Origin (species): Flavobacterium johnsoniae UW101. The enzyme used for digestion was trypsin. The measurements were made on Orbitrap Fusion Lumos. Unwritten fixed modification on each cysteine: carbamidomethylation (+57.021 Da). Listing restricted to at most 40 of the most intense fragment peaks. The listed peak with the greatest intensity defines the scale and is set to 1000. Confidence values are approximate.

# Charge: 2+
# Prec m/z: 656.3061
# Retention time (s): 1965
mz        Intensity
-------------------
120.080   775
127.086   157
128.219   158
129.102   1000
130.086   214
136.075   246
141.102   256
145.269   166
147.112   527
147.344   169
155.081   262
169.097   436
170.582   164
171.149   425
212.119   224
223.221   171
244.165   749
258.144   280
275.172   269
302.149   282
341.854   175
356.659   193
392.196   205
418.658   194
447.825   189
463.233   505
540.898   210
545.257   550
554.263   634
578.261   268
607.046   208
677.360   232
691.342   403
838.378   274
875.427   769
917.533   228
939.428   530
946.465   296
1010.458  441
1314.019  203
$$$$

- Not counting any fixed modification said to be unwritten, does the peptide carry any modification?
  Yes. To report: oxidation on M6.

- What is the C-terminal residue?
  Lysine, written K.

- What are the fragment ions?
  120.080 Imm-F
127.086 internal GP-CO
129.102 y1-H2O+
130.086 y1-NH3+
141.102 internal PA-CO
147.112 y1+
155.081 internal GP
169.097 internal PA
258.144 y2-NH3+
275.172 y2+
302.149 b3+
463.233 y4+
545.257 y10-H2O++
554.263 y10++
578.261 y5+
691.342 y6+
838.378 y7+
875.427 y8-CH4SO+
939.428 y8+
946.465 y9-CH4SO+
1010.458 y9+

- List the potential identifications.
  FGPATM(ox)LDGMQK
Confidence in the match: 99%

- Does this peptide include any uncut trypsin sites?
  None were missed.

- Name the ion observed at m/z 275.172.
  The signal at m/z 275.172 corresponds to y2+, namely the last 2 residues (QK), charge 1+.